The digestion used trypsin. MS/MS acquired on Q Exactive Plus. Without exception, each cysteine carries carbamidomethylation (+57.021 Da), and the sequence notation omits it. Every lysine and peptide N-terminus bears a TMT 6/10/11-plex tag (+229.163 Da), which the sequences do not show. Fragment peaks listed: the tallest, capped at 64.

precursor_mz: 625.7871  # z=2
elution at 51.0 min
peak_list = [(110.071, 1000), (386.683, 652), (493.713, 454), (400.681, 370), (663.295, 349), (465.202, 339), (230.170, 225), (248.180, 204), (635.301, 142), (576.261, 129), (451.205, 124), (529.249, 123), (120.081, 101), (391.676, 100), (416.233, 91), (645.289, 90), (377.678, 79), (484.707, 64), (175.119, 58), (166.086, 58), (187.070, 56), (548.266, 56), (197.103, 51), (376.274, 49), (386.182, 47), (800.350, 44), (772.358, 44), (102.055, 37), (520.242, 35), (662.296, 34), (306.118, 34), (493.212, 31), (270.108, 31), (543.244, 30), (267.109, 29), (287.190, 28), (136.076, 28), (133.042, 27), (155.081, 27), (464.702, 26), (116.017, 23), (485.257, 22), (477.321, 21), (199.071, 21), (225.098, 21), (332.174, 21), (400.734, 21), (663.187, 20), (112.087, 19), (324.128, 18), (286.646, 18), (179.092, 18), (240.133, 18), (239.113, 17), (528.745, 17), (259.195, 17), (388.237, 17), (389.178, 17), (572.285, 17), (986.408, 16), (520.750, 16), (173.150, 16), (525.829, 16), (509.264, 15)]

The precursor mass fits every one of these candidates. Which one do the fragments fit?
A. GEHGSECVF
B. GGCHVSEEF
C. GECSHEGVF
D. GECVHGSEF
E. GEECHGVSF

GECSHEGVF, choice C. Matched ions (b and y): 6 for A, 3 for B, 11 for C, 5 for D and 4 for E.

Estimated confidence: firm
Ion assignments:
- imm E, 102.055
- imm H, 110.071
- imm F, 120.081
- imm C(cam), 133.042
- y1, 166.086
- internal EG, 187.070
- internal SH-CO, 197.103
- internal SH, 225.098
- cleaved tag, 230.170
- internal HE-CO, 239.113
- a1, 259.195
- internal HE, 267.109
- b1, 287.190
- internal HEG-H2O, 306.118
- internal HEG, 324.128
- a2, 388.237
- b5-H2O++, 391.676
- b5++, 400.681
- b2, 416.233
- b6++, 465.202
- b7-H2O++, 484.707
- b7++, 493.713
- b8++, 543.244
- a3, 548.266
- b3, 576.261
- a4, 635.301
- b4-H2O, 645.289
- b4, 663.295
- a5, 772.358
- b5, 800.350
- b7, 986.408